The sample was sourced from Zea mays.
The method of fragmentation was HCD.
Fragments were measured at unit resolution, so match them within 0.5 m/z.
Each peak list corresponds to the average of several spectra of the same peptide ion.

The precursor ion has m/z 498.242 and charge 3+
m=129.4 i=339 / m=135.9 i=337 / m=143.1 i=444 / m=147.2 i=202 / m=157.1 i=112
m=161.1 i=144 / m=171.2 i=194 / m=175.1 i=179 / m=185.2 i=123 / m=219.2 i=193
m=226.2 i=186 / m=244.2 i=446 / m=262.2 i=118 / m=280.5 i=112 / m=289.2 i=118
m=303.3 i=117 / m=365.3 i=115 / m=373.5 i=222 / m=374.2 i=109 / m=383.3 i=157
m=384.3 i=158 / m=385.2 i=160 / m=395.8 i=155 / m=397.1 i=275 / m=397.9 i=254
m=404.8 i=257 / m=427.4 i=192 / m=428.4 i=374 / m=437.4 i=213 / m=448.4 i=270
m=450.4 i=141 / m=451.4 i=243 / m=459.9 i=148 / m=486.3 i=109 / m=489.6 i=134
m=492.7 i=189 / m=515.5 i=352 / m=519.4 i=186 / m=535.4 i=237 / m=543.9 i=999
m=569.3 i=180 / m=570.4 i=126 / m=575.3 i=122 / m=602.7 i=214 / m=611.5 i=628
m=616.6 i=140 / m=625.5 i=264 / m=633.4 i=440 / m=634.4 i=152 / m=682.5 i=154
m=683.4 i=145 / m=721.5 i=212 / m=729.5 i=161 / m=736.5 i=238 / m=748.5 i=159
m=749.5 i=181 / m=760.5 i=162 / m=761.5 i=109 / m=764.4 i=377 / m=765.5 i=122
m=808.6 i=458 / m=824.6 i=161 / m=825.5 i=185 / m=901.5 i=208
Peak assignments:
  147.2 y1 +K
  729.5 y6
  365.3 y6^2
  519.4 b4
  633.4 b5 +N
  764.4 b6 +M
  901.5 b7 +H
  451.4 b7^2
  515.5 b8^2 +Q
  543.9 b9^2 +G
  226.2 b2-H2O or y2-H2O
  244.2 y2 or b2
  625.5 y10^2 or b10^2
  492.7 parent-H2O^3
  634.4 b5+i
  765.5 b6+i
What it could be:
- RSFQNMHQGYPK [confident, 99%]
PTMs: none; Chemical formula: C65H97N21O18S; Calculated monoisotopic mass: 1491.7041 Da; Explained intensity: 32%; Cleavages seen: 7 of 11; Order not fixed by the main ion series: R1-Q4, Y10-P11